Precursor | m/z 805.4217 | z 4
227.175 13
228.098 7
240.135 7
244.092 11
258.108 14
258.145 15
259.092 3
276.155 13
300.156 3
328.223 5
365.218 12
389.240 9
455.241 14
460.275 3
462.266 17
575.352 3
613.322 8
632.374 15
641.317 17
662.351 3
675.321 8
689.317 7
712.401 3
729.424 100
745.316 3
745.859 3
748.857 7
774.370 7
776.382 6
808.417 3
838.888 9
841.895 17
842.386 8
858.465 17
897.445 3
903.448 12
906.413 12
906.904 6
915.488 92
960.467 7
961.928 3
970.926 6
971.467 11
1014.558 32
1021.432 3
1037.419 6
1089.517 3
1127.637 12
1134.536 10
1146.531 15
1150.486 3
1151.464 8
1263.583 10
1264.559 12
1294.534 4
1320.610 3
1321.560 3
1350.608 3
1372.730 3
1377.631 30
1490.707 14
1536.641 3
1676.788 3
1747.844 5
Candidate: ILTVEDHYYEGGIGEAVSSALVGEPGITVSR, fairly high, 90%
Modified residues: none
Error: +13.5 ppm
Share of listed intensity explained: 67%
Protein: Transketolase (TKT, A0ABI7YVR3)
Protein positions: 619-649
Protein's organism: Felis catus
Neutral mass: 3217.658 Da
Marked peaks:
227.18 → b2
240.14 → int AVS-H2O
244.09 → int EGG
258.11 → int GEA
258.15 → int AVS
300.16 → int IGE
328.22 → b3
365.22 → y7++
462.27 → y4
575.35 → y5
632.37 → y6
689.32 → b12++
712.40 → y7-NH3
729.42 → y7
745.86 → b13++
774.37 → b14++
808.42 → b7
838.89 → b15++
858.47 → y8
915.49 → y9
971.47 → b8
1014.56 → y10
1127.64 → y11
1134.54 → b9
1263.58 → b10
1320.61 → b11
1372.73 → y14
1377.63 → b12
1490.71 → b13
1676.79 → b15

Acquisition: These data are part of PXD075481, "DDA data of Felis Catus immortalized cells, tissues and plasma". The material is from Felis catus. Sample details: material: brain tissue; health: healthy. The protease used was trypsin. Instrument and fragmentation method: Q Exactive HF, HCD.